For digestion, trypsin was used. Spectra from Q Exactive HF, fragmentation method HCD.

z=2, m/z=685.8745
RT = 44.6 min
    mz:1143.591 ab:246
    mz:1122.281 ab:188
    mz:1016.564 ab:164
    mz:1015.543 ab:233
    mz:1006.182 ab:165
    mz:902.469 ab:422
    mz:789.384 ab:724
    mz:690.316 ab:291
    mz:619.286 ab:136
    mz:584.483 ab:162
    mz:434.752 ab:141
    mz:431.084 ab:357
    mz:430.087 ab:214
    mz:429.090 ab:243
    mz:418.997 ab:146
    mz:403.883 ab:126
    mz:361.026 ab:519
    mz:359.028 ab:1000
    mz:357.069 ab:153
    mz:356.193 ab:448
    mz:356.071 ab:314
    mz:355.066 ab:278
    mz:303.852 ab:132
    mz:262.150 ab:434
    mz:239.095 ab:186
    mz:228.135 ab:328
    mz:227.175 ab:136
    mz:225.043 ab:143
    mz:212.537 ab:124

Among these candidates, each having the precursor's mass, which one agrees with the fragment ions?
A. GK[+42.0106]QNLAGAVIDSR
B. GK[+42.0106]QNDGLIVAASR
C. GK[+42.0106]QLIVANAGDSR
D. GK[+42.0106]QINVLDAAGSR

Option C: GK[+42.0106]QLIVANAGDSR.

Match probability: 0.85
Also possible: [+42.0106]-GKQLIVANAGDSR, 0.15
What each peak is for the leading candidate: 227.175 -> LI internal, 228.135 -> b2, 262.150 -> y2, 356.193 -> b3, 619.286 -> y6, 690.316 -> y7, 789.384 -> y8, 902.469 -> y9, 1015.543 -> y10, 1143.591 -> y11